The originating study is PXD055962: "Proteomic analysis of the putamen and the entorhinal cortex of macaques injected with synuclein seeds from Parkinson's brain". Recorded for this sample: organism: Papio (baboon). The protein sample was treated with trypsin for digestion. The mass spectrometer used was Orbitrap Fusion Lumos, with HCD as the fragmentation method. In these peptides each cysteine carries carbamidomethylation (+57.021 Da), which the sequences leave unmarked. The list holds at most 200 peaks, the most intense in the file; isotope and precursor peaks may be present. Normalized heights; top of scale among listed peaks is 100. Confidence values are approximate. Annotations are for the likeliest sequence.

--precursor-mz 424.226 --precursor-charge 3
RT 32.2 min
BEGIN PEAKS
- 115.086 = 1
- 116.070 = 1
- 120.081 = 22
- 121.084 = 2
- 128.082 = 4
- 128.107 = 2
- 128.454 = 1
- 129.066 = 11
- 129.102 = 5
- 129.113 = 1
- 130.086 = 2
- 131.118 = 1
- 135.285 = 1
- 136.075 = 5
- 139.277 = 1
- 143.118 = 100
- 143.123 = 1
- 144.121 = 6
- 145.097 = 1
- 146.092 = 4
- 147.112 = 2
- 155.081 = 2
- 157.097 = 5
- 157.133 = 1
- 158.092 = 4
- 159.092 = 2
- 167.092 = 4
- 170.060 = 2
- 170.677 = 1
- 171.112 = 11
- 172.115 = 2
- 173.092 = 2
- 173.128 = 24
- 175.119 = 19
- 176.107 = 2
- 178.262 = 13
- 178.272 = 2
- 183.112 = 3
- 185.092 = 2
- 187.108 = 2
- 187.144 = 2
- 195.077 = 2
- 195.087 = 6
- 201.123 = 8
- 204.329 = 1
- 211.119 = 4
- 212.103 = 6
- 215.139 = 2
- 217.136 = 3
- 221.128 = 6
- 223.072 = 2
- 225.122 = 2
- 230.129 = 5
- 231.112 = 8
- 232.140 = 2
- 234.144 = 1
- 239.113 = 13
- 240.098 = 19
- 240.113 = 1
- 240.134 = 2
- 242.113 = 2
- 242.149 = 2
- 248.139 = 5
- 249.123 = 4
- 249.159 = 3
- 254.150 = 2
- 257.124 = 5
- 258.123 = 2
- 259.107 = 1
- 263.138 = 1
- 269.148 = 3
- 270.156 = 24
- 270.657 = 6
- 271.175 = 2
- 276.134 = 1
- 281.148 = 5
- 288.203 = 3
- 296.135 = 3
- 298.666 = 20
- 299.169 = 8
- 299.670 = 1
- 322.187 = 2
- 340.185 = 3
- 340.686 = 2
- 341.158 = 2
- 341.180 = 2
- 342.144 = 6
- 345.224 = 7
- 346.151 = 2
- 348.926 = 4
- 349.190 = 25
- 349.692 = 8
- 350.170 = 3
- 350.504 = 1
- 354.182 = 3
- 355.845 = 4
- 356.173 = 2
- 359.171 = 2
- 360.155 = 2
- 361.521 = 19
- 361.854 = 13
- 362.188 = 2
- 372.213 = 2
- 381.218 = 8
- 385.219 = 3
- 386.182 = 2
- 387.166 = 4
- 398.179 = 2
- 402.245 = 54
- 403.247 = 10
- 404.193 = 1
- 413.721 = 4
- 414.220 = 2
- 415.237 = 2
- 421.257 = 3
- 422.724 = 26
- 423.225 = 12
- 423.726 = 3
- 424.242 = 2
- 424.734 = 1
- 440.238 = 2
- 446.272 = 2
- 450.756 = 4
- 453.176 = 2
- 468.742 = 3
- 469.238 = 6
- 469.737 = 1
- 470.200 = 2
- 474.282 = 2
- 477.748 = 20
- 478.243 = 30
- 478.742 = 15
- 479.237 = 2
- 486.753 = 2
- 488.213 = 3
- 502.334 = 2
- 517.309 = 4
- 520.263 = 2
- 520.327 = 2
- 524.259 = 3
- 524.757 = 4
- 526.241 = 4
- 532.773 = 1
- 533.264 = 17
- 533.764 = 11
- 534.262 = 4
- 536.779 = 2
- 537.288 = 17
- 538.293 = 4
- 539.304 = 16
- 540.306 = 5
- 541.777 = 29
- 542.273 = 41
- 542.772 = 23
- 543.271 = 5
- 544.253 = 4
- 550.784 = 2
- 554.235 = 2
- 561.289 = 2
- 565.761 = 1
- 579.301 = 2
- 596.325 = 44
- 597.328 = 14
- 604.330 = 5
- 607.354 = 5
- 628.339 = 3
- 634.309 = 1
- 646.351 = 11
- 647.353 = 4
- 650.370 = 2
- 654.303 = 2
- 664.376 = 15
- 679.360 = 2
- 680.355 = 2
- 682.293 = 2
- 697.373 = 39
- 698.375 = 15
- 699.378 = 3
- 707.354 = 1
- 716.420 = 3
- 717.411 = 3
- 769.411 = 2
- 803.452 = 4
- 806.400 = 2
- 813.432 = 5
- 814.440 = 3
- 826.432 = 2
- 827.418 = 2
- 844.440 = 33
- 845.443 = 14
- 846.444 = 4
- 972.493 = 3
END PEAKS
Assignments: 120.081 [immonium F]; 121.084 [immonium F iso1]; 129.113 [immonium R]; 143.118 [a2]; 144.121 [a2 iso1]; 158.092 [y1-NH3]; 167.092 [int. GH-CO]; 171.112 [b2]; 172.115 [b2 iso1]; 175.119 [y1]; 195.087 [int. GH]; 221.128 [int. FT-CO]; 231.112 [int. FT-H2O]; 242.149 [int. LQ]; 248.139 [int. QF-CO]; 249.123 [int. FT]; 257.124 [int. QQ]; 270.156 [y5²⁺]; 270.657 [y5²⁺ iso1]; 271.175 [a3]; 276.134 [int. QF]; 288.203 [y2]; 296.135 [int. TGH]; 298.666 [y6²⁺]; 299.169 [y6²⁺ iso1]; 299.670 [y6²⁺ iso2]; 340.185 [y7-H2O²⁺]; 340.686 [y7-H2O²⁺ iso1]; 345.224 [y3]; 349.190 [y7²⁺]; 349.692 [y7²⁺ iso1]; 385.219 [y4-NH3]; 402.245 [y4]; 403.247 [y4 iso1]; 404.193 [int. QQF]; 413.721 [y8-H2O²⁺]; 414.220 [y8-H2O²⁺ iso1]; 477.748 [y9-H2O²⁺]; 478.243 [y9-NH3²⁺]; 478.742 [y9-NH3²⁺ iso1]; 486.753 [y9²⁺]; 539.304 [y5]; 540.306 [y5 iso1]; 541.777 [y10-H2O²⁺]; 542.273 [y10-NH3²⁺]; 542.772 [y10-NH3²⁺ iso1]; 543.271 [y10-NH3²⁺ iso2]; 550.784 [y10²⁺]; 579.301 [y6-NH3]; 596.325 [y6]; 597.328 [y6 iso1]; 679.360 [y7-H2O]; 697.373 [y7]; 698.375 [y7 iso1]; 699.378 [y7 iso2]; 826.432 [y8-H2O]; 827.418 [y8-NH3]; 844.440 [y8]; 845.443 [y8 iso1]; 846.444 [y8 iso2]; 972.493 [y9]
Best hit: GLQQFTGHGGLR [very high]
Elemental formula: C55H87N19O16; Theoretical neutral mass: 1269.6578 Da; Cleavages seen: 10 of 11; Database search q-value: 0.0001; Protein: NADH dehydrogenase [ubiquinone] 1 alpha subcomplex subunit 12 (NDUFA12, A0A096N2Y0); Position in protein: 10-21; Measured neutral mass: 1269.656 Da; Residues the ladder does not order: G1-L2
Likely co-fragmented peptide: VTASVYIPAHGR (3+, m/z 424.23): 201.123 [b2]; 232.140 [y2]; 440.238 [y4]; 537.288 [y5]; 650.370 [y6]; 813.432 [y7]